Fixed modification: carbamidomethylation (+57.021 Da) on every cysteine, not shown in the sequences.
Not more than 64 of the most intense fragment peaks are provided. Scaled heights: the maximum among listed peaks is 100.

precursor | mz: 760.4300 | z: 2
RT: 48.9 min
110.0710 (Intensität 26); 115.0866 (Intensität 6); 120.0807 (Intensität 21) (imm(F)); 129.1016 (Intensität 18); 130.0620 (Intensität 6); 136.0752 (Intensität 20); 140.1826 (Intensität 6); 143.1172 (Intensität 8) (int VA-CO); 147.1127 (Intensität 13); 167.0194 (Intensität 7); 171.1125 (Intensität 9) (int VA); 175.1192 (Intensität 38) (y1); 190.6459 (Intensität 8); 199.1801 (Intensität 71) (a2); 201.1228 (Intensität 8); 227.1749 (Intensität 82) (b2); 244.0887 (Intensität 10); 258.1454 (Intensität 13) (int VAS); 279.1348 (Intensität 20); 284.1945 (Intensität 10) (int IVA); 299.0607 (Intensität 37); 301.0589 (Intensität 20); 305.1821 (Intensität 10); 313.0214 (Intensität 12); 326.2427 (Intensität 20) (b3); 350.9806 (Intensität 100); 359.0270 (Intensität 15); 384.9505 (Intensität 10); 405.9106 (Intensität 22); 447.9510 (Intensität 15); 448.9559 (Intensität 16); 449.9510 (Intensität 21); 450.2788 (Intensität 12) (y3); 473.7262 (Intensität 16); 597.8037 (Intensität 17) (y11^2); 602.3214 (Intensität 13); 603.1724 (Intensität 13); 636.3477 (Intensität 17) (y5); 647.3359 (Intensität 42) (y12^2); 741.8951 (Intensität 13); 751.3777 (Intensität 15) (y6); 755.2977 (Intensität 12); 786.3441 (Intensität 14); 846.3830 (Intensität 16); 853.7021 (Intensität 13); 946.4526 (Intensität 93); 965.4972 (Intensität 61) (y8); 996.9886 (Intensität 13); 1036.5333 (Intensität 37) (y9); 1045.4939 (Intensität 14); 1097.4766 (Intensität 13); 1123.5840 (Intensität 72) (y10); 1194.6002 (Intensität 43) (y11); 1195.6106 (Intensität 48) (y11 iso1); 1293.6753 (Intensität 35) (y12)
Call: LIVASATLDADKFR, confident, 99%
PTMs: none | Monoisotopic mass: 1518.8406 Da | Mass error: +3.2 ppm | Intensity explained: 50% | Organism: Homo sapiens | Order taken from the database: T7-L8, A10-D11, K12-F13

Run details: Organism of origin: Homo sapiens. Protease used: trypsin. Dissociation method: HCD.